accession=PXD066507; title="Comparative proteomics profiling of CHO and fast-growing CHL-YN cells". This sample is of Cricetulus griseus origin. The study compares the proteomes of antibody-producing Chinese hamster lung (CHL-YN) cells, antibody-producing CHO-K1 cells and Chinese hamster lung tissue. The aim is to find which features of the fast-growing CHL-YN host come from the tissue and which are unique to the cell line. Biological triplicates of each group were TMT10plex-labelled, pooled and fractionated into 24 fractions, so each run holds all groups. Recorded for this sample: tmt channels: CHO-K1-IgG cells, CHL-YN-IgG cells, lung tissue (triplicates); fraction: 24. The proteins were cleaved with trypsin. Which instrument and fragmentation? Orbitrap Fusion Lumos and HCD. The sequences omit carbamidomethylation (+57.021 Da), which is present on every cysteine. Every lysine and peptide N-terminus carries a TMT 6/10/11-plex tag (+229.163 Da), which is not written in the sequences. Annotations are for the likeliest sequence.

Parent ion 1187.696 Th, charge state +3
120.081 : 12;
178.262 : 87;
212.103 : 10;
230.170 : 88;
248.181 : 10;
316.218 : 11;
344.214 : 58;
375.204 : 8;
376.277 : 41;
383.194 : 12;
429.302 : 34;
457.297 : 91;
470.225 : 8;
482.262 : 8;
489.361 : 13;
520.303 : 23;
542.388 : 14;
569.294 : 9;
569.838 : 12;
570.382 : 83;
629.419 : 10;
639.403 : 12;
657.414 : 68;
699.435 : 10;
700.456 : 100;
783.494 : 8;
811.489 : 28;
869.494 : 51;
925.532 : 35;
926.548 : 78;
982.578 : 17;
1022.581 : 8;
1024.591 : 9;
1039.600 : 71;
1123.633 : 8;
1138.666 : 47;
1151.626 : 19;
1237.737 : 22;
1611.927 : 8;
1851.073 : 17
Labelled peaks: 376.277 [y1 +K] | 489.361 [y2 +I] | 700.456 [y4 +PN] | 926.548 [y6 +PE] | 699.435 [y8^2 +KN] | 1851.073 [y12] | 344.214 [b1 +N] | 457.297 [b2 +L] | 570.382 [b3 +I] | 657.414 [b4 +S] | 869.494 [b6 +PD] | 982.578 [b7 +L] | 1039.600 [b8 +G] | 1138.666 [b9 +V] | 1237.737 [b10 +V] | 1611.927 [b13 +FLN] | 811.489 [y5-H2O] | 639.403 [b4-H2O] | 1022.581 [b8-NH3] | 316.218 [a1] | 429.302 [a2] | 542.388 [a3] | 629.419 [a4] | 212.103 [internal-NP] | 375.204 [internal-FLN] | 383.194 [internal-PDLG] | 482.262 [internal-PDLGV] | 925.532 [internal-PENLKN] | 120.081 [immonium F] | 230.170 [whole tag]
Plausible peptides:
1. NLISPDLGVVFLNVPENLKNPEPNIK | very strong, 99%
Modifications: only the fixed ones; Chemical formula: C155[13C]12H273N36[15N]3O45; Cleavages seen: 16 of 25; Precursor neutral mass: 3560.066 Da